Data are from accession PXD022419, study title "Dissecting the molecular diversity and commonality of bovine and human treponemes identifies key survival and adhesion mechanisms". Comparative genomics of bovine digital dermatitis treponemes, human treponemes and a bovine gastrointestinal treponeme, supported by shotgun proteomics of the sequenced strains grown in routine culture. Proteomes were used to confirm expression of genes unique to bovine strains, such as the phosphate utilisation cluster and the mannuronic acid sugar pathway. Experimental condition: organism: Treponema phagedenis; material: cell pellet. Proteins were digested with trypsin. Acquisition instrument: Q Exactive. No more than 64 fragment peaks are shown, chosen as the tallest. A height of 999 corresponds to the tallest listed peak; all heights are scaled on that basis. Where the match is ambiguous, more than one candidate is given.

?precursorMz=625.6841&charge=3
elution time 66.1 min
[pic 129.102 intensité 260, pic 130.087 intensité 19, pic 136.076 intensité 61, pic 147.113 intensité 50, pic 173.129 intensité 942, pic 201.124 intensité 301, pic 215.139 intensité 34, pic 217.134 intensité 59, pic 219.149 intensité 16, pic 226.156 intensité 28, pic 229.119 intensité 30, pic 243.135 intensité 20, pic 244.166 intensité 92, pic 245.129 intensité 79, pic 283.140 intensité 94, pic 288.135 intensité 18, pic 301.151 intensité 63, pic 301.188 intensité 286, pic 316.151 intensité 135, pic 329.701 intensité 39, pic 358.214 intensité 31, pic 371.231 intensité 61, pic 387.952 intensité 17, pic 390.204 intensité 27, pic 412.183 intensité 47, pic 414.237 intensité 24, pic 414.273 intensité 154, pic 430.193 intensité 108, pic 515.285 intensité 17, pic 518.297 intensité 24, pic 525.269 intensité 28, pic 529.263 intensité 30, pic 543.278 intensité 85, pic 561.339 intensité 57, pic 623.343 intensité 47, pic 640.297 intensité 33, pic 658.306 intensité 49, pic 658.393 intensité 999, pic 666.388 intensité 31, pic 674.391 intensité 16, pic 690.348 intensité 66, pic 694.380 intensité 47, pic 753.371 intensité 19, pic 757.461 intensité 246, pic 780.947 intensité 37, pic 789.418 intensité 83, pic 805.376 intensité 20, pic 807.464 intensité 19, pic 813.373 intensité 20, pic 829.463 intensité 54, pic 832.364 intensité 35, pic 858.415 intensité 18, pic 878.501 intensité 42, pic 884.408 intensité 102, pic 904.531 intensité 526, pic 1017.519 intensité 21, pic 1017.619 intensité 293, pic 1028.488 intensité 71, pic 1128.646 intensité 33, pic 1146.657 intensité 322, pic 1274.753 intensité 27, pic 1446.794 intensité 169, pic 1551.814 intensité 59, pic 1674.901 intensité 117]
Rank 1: TVDIN(deam)GKEIFVPFIGPK
Reliability: 65%
Not ruled out: TVDINGKEIFVPFIGPK selected as M+1 (confidence 5%)
Assignments (best match):
658.393 → y6
173.129 → a2
904.531 → y8
1146.657 → y10
201.124 → b2
1017.619 → y9
301.188 → y3
129.102 → y1-H2O
757.461 → y7
1446.794 → y13
414.273 → y4
316.151 → b3
1674.901 → y15
430.193 → internal N(deam)GKE
244.166 → y2
245.129 → internal PF
301.151 → internal N(deam)GK
371.231 → internal KEI
217.134 → internal PF-CO
561.339 → y5
147.113 → y1
329.701 → y6++
215.139 → internal EI-CO
1128.646 → y10-H2O
666.388 → y12++
358.214 → internal PFI
229.119 → internal DI
226.156 → y2-H2O
1274.753 → y11
390.204 → internal EIF
414.237 → internal IN(deam)GK
518.297 → internal KEIF
243.135 → internal EI
130.087 → y1-NH3
858.415 → b8